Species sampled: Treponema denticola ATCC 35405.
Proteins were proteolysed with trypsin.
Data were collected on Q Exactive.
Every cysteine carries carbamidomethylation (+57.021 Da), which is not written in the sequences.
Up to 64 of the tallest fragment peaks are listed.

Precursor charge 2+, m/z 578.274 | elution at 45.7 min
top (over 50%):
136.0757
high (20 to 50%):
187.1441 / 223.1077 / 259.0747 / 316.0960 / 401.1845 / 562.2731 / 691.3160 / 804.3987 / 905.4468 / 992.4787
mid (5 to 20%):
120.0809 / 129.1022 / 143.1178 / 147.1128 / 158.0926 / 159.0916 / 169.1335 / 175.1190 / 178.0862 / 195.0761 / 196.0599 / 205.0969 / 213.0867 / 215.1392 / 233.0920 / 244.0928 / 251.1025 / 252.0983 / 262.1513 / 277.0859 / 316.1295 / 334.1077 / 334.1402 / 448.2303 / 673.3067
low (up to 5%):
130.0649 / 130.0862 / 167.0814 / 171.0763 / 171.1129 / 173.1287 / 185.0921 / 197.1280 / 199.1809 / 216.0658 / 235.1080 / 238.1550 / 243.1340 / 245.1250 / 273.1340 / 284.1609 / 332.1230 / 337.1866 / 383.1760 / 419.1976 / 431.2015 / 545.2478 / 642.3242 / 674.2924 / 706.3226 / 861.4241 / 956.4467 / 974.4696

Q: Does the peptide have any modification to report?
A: No, none to report.

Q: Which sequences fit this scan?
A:
  YSTIENWSR (99%)

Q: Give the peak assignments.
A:
| m/z | ion |
|---|---|
| 175.1190 | y(1)+ +R |
| 262.1513 | y(2)+ +S |
| 448.2303 | y(3)+ +W |
| 562.2731 | y(4)+ +N |
| 691.3160 | y(5)+ +E |
| 804.3987 | y(6)+ +I |
| 905.4468 | y(7)+ +T |
| 992.4787 | y(8)+ +S |
| 251.1025 | b(2)+ +YS |
| 158.0926 | y(1)-NH3+ |
| 245.1250 | y(2)-NH3+ |
| 431.2015 | y(3)-NH3+ |
| 545.2478 | y(4)-NH3+ |
| 673.3067 | y(5)-H2O+ |
| 674.2924 | y(5)-NH3+ |
| 974.4696 | y(8)-H2O+ |
| 233.0920 | b(2)-H2O+ |
| 334.1402 | b(3)-H2O+ |
| 223.1077 | a(2)+ |
| 187.1441 | int. TI-CO |
| 197.1280 | int. TI-H2O |
| 215.1392 | int. TI |
| 243.1340 | int. IE |
| 244.0928 | int. EN |
| 136.0757 | immonium Y |
| 159.0916 | immonium W |

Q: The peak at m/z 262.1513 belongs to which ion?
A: The signal at m/z 262.1513 is annotated y(2)+: the last 2 residues (SR), charge 1+.

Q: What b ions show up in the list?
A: b2.

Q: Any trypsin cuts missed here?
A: None present.

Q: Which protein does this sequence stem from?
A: FeS assembly protein SufB (sufB, Q73PX8), residues 281 to 289.